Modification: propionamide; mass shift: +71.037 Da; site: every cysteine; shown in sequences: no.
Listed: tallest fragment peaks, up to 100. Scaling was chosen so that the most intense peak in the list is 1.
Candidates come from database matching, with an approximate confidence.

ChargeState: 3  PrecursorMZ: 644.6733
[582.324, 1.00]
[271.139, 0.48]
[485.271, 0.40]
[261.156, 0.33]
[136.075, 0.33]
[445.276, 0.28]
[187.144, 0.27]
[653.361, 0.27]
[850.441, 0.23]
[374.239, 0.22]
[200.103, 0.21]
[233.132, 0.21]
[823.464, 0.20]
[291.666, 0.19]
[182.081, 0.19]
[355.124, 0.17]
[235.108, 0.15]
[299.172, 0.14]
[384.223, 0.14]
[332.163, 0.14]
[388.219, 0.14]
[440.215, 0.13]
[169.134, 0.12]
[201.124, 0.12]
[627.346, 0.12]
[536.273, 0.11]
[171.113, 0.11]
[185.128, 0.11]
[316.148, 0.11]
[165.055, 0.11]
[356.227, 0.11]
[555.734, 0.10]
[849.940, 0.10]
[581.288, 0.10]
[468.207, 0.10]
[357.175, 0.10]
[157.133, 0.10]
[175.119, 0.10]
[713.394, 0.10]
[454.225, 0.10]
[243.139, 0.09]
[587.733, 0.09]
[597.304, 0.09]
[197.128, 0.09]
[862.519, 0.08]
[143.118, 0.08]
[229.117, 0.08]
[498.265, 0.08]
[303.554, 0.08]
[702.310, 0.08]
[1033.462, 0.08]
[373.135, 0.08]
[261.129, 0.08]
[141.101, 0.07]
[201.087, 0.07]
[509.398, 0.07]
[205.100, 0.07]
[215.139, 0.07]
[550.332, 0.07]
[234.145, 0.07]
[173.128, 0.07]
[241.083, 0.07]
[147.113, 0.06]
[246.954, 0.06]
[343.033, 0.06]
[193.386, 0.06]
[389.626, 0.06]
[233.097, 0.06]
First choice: EENIIYSFLGLAPPPGSK (90%)
PTMs: none
Formula: C90H138N20O27
Calculated mass: 1931.0040 Da
Bond coverage: 8 of 17
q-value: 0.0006
Species: Bos taurus
Observed mass: 1930.998 Da
Stretches of unproven order: E1-N3, I4-L9, G10-L11, P15-G16
Peak labels: 147.11 is y(1); 234.15 is y(2); 388.22 is y(4); 485.27 is y(5); 243.14 is y(5)++; 582.32 is y(6); 291.67 is y(6)++; 653.36 is y(7); 823.46 is y(9); 373.14 is b(3); 241.08 is b(2)-H2O; 355.12 is b(3)-H2O; 468.21 is b(4)-H2O; 581.29 is b(5)-H2O; 357.18 is internal ENI; 136.08 is imm. Y

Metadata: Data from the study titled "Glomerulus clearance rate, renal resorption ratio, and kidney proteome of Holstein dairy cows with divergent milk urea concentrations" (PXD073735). The sample analysed here came from Bos taurus. Experimental condition: strain: German Holstein; material: kidney cortex and medulla; medium: total mixed ration, 15% crude protein. Proteolysis: trypsin. Data were collected on Q Exactive HF.